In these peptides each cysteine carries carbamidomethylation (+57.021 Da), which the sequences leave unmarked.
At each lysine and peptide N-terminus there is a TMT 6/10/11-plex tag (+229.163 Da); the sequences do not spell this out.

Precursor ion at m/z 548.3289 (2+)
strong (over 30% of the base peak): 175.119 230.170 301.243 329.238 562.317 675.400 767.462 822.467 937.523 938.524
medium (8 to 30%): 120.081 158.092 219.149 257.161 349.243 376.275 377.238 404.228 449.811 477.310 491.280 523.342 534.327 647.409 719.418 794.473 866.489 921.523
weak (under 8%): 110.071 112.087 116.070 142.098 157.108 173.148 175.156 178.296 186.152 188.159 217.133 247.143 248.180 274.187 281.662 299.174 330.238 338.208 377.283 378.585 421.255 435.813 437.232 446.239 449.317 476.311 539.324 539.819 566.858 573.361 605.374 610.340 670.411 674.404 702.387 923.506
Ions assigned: 175.119 y1 +R, 274.187 y2 +V, 421.255 y3 +F, 605.374 y5 +AL, 719.418 y6 +N, 377.238 b1 +F, 491.280 b2 +N, 562.317 b3 +A, 675.400 b4 +L, 822.467 b5 +F, 157.108 y1-H2O, 158.092 y1-NH3, 257.161 y2-NH3, 404.228 y3-NH3, 702.387 y6-NH3, 349.243 a1, 534.327 a3, 647.409 a4, 794.473 a5, 539.324 parent-H2O^2+, 539.819 parent-NH3^2+, 219.149 internal FV-CO, 247.143 internal FV, 446.239 internal NALF, 112.087 immonium R-NH3, 120.081 immonium F, 230.170 whole tag
First choice: FNALFVR
How sure: 0.99
Elemental formula: C50[13C]4H83N12[15N]O11
Calculated mass: 1094.6440 Da
Mass error: -0.6 ppm
Explained intensity: 59%
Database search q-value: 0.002
Order not shown by the fragments: none

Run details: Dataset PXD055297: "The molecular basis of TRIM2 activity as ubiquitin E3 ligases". Species listed for the study: Homo sapiens and Mus musculus. Proteins were subjected to digestion with trypsin. The fragments were produced by HCD.